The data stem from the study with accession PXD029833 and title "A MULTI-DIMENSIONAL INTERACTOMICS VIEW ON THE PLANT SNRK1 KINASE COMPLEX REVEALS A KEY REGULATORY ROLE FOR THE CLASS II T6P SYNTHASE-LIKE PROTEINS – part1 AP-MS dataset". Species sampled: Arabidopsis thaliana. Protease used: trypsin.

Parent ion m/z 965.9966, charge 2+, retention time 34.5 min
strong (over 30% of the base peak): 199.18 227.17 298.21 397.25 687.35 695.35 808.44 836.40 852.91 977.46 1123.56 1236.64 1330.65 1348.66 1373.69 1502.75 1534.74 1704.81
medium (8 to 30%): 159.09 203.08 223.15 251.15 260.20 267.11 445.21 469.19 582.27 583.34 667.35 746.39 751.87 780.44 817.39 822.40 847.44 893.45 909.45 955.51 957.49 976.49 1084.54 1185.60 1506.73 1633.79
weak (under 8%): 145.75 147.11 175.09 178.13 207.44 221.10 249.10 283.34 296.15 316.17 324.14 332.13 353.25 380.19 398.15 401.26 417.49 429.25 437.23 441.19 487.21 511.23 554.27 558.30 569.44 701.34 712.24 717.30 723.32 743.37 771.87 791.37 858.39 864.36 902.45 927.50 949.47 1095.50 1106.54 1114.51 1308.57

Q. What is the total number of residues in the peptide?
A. Residues: 15.

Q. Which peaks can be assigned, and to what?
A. {"147.11": "y1 +K", "260.20": "y2 +L", "397.25": "y3 +H", "583.34": "y4 +W", "746.39": "y5 +Y", "847.44": "y6 +T", "976.49": "y7 +E", "1123.56": "y8 +F", "1236.64": "y9 +L", "1373.69": "y10 +H", "687.35": "y10²⁺", "1502.75": "y11 +E", "751.87": "y11²⁺", "1633.79": "y12 +M", "817.39": "y12²⁺", "1704.81": "y13 +A", "852.91": "y13²⁺", "909.45": "y14²⁺ +I", "227.17": "b2 +LI", "298.21": "b3 +A", "429.25": "b4 +M", "558.30": "b5 +E", "695.35": "b6 +H", "808.44": "b7 +L", "955.51": "b8 +F", "1084.54": "b9 +E", "1185.60": "b10 +T", "1348.66": "b11 +Y", "1534.74": "b12 +W", "836.40": "b13²⁺ +H", "1106.54": "y8-NH3", "1330.65": "b11-H2O", "199.18": "a2", "401.26": "a4", "667.35": "a6", "780.44": "a7", "175.09": "int. AM-CO", "203.08": "int. AM", "223.15": "int. HL-CO", "249.10": "int. EH-H2O", "251.15": "int. HL", "267.11": "int. EH", "296.15": "int. WH-CO", "316.17": "int. IAM", "324.14": "int. WH", "332.13": "int. AME", "380.19": "int. EHL", "398.15": "int. MEH", "437.23": "int. WHL", "445.21": "int. IAME", "469.19": "int. AMEH", "487.21": "int. YWH", "511.23": "int. MEHL", "159.09": "immonium W"}

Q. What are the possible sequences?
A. LIAMEHLFETYWHLK, 99%

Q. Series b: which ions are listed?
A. b2, b3, b4, b5, b6, b7, b8, b9, b10, b11, b12 and b13.

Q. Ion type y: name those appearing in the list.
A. y1, y2, y3, y4, y5, y6, y7, y8, y9, y10, y11, y12, y13 and y14.